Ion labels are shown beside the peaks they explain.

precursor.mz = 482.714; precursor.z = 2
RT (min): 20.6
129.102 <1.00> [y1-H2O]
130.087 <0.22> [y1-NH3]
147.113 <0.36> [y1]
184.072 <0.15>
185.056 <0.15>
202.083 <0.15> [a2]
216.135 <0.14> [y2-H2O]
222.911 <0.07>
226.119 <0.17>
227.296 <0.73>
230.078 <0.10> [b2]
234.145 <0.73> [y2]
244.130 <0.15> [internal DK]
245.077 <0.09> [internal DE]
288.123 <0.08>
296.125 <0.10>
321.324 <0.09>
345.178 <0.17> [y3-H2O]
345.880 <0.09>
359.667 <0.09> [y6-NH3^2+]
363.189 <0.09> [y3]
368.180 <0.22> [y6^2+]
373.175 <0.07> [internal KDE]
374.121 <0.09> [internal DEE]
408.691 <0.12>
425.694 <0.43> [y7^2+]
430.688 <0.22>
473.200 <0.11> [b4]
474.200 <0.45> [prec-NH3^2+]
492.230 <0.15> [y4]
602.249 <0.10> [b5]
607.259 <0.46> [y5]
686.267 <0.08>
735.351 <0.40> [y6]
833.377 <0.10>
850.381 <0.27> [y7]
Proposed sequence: NDKDEESK
How sure: 99%
Share of listed intensity explained: 74%
Peptide ends: one end was not made by the enzyme
Order not shown by the fragments: none

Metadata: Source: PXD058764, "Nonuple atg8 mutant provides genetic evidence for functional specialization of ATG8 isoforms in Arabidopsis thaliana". Taxon: Arabidopsis thaliana. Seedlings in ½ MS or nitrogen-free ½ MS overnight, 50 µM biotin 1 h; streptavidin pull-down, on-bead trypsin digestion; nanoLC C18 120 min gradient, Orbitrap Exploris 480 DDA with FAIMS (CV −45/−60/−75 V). The sample: strain: Col-0; material: seedlings, 7-day-old; extract: streptavidin pull-down of biotinylated proteins, on-bead trypsin digest. Proteins were proteolysed with trypsin. The spectra come from Orbitrap Exploris 480, and fragmentation was by HCD.